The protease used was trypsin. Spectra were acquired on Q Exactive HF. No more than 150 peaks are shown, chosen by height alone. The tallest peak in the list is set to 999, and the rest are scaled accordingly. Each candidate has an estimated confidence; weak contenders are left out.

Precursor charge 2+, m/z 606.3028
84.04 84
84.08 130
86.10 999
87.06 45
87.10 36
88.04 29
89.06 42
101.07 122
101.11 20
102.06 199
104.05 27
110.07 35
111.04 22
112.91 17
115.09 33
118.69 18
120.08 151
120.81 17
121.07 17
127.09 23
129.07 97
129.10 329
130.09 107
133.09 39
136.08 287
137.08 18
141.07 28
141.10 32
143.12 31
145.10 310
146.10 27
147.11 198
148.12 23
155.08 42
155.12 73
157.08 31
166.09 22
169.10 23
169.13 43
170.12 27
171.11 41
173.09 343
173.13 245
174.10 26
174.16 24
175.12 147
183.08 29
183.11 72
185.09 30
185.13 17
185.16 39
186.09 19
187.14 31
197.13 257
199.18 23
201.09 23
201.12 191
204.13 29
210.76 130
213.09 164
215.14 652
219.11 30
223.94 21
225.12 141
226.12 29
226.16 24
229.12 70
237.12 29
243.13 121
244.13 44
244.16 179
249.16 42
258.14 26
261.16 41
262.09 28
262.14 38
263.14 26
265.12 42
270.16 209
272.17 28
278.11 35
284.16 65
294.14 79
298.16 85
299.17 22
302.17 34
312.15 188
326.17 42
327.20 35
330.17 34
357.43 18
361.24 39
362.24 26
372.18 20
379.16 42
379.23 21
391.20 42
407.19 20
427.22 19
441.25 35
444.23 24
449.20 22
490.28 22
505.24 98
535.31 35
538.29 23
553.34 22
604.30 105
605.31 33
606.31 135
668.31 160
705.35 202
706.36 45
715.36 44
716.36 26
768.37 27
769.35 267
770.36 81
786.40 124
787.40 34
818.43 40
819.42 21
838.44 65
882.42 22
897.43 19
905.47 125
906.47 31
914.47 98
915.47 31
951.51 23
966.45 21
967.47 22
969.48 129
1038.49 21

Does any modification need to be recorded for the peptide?
Yes, it carries oxidation on M8.

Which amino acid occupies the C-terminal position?
That is lysine (K).

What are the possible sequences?
ELSLTYNM[Oxidation]PK, firm, 99%

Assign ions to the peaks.
y1	147.11
y2	244.16
y3	391.20
y4	505.24
y5	668.31
y6	769.35
y8	969.48
b2	243.13
b3	330.17
y1-H2O	129.10
y1-NH3	130.09
y2-H2O	226.16
y3-CH4SO	327.20
y4-CH4SO	441.25
y5-CH4SO	604.30
y6-CH4SO	705.35
y7-CH4SO	818.43
y8-CH4SO	905.47
b2-H2O	225.12
b3-H2O	312.15
a1	102.06
a2	215.14
a3	302.17
precursor++	606.31
LS-CO internal	173.13
LS-H2O internal	183.11
LS internal	201.12
TY-CO internal	237.12
NM[Oxidation] internal	262.09
TY internal	265.12
YN internal	278.11
TYN internal	379.16
imm. E-H2O	84.04
imm. K-NH3	84.08
imm. L/I	86.10
imm. N	87.06
imm. K	101.11
imm. M	104.05
imm. Y	136.08
imm. L/I isotope	87.10
imm. Y isotope	137.08
y1 isotope	148.12
b2 isotope	244.13
y5-CH4SO isotope	605.31
y6-CH4SO isotope	706.36
y6 isotope	770.36
y7-CH4SO isotope	819.42
y8-CH4SO isotope	906.47

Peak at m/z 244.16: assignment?
m/z 244.16 = y2; the last 2 residues (PK), charge 1+.

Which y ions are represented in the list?
y1, y2, y3, y4, y5, y6 and y8.